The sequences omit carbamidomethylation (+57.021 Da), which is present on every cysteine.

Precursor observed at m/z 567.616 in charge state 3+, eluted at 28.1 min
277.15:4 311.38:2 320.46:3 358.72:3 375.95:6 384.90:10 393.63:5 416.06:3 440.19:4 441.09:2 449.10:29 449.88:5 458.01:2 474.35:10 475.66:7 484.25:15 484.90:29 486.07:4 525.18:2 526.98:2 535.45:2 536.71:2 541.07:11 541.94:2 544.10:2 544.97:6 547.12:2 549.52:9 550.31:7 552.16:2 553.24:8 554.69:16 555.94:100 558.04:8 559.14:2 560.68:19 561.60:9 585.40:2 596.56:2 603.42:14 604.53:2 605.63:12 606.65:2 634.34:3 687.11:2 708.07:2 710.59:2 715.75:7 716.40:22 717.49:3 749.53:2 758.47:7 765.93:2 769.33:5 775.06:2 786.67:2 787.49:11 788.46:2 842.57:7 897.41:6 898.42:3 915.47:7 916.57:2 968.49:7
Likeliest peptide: QGTFHSQQALEYGTK(+6.02) (99%)
Elemental formula: C68[13C]6H111N21O25; Matched intensity: 29%; From protein: Succinate--CoA ligase [ADP/GDP-forming] subunit alpha, mitochondrial (Suclg1, Q9WUM5); Position in protein: 67-81; Neutral mass: 1699.826 Da; Stretches of unproven order: Q1-G2, T3-F4, H5-Q7, G13-K15
Ions assigned: 311.38 y3, 358.72 y6++, 384.90 b7-H2O++, 474.35 y4, 484.25 b9-H2O++, 541.07 b10-H2O++, 603.42 y5, 604.53 y5 isotope, 605.63 b11-H2O++, 634.34 y11++, 716.40 y6, 717.49 y6 isotope, 758.47 y13++, 787.49 y7, 788.46 y7 isotope, 915.47 y8, 916.57 y8 isotope, 968.49 b9-NH3

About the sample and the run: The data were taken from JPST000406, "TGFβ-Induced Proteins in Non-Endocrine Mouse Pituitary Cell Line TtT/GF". The sample is from Mus musculus. Recorded for this sample: strain: TtT/GF; material: cultured cells; silac mix: vehicle (light) and TGFβ (heavy); fraction: fraction 14. For digestion, trypsin was used. Data acquired on LTQ Orbitrap. The fragment scans are low resolution (about ±0.5 m/z).